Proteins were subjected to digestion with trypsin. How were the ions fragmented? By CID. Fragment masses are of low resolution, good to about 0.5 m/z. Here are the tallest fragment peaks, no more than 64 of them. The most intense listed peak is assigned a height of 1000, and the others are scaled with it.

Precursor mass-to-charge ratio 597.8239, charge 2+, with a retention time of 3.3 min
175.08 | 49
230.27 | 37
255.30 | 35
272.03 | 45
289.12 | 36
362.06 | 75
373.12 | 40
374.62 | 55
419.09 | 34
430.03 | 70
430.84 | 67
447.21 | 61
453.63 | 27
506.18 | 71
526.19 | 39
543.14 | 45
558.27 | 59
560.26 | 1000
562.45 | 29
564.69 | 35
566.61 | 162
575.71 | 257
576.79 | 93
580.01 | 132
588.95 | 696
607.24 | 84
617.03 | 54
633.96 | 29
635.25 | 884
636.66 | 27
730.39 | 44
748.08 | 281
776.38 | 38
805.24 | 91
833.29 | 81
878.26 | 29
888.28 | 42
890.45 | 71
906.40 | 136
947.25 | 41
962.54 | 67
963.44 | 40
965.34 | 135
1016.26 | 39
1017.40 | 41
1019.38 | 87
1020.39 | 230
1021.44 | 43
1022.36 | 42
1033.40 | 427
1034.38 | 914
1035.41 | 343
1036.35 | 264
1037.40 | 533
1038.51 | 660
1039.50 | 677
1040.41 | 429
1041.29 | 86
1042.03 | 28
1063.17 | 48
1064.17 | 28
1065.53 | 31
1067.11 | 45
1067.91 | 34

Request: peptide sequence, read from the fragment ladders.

The neutral mass is 1193.633 Da for the 2+ precursor at m/z 597.8239.

The y series goes from the C-terminus, and its starting value is water plus a proton (19.018):
y1 175.08: +156.06 = R
y2 289.12: +114.04 = N
y4 447.21: +158.09 = a gap that could be A + S, or G + T
y5 560.26: +113.05 = L/I
y7 776.38: +216.12 = a gap that could be D + T, or E + S
y8 833.29: +56.91 = G
Gap from the last y ion to MH+: 361.35 = G with the terminal +304.21

b series, read from the N-terminus, beginning at a proton (1.007):
b1 362.06: +361.05 = G with the terminal +304.21
b2 419.09: +57.03 = G
b3 506.18: +87.09 = S
b4 635.25: +129.07 = E
b6 805.24: +169.99 = a gap that could be A + V, or G + L/I
b7 906.40: +101.16 = T
b8 1020.39: +113.99 = N
(MH+ - H2O) less the final b ion: 156.24 = R

b 805.24 plus y 447.21 differs from the neutral mass plus two protons by 56.80 = G

Match = (itraq8)-GGSEIGTNR, mass (calc.) = 1193.631 Da. The steps do not tell L from I, so the letters chosen there are not shown by the ladders.

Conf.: 0.99
Fragment assignments:
  175.08 y(1)+
  272.03 y(2)-NH3+
  289.12 y(2)+
  362.06 b(1)+
  373.12 y(3)-NH3+
  419.09 b(2)+
  430.03 y(4)-NH3+
  447.21 y(4)+
  506.18 b(3)+
  543.14 y(5)-NH3+
  560.26 y(5)+
  588.95 precursor-H2O++
  607.24 a(4)+
  635.25 b(4)+
  730.39 b(5)-H2O+
  776.38 y(7)+
  805.24 b(6)+
  833.29 y(8)+
  888.28 b(7)-H2O+
  906.40 b(7)+
  1020.39 b(8)+
  1021.44 b(8)+ isotope